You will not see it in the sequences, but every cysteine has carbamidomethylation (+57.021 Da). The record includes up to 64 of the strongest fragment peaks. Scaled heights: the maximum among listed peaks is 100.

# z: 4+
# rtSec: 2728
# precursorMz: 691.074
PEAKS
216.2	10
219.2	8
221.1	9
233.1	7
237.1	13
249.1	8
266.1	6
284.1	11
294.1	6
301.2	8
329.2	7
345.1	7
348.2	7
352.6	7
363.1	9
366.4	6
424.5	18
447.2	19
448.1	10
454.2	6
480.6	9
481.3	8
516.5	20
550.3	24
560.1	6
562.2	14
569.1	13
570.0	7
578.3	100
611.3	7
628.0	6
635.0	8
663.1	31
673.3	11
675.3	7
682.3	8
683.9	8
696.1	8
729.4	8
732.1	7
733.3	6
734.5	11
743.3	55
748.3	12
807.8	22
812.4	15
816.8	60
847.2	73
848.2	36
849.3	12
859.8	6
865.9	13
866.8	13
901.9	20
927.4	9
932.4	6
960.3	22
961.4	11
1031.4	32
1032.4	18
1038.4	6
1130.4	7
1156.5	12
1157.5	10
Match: VHGCDYDIAVFTNLTQDHLDYHK
Conf.: confident
Chemical formula: C122H177N33O39S
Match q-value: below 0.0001
Source protein: UDP-N-acetylmuramoyl-L-alanyl-D-glutamate--2,6-diaminopimelate ligase (murE, Q03523)
Protein positions: 187-209
Residues the ladder does not order: V1-H2, T12-L14, T15-Q16, H22-K23
Interpreted peaks: y_2 = 284.1, y_3 = 447.2, y_4 = 562.2, y_5 = 675.3, y_6 = 812.4, y_7 = 927.4, y_9 = 1156.5, y_12++ = 743.3, y_13++ = 816.8, y_14++ = 865.9, y_15++ = 901.9, b_2 = 237.1, b_3 = 294.1, b_4 = 454.2, b_5 = 569.1, b_6 = 732.1, b_7 = 847.2, b_8 = 960.3, b_8++ = 480.6, b_9 = 1031.4, b_9++ = 516.5, b_10 = 1130.4, y_8-NH3 = 1038.4, a_8 = 932.4, b_7 iso1 = 848.2, b_8 iso1 = 961.4, b_9 iso1 = 1032.4, y_9 iso1 = 1157.5

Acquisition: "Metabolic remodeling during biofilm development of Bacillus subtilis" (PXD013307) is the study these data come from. The sample analysed here came from Bacillus subtilis subsp. subtilis NCIB 3610 = ATCC 6051 = DSM 10. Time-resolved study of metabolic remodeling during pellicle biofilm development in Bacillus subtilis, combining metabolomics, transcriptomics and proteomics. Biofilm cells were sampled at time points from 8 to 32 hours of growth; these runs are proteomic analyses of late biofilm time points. Recorded for this sample: strain: NCIB 3610; material: pellicle biofilm cells; time: 28 h. The proteins were cleaved with trypsin. Fragmentation | HCD. The fragment scans are low resolution (about ±0.5 m/z).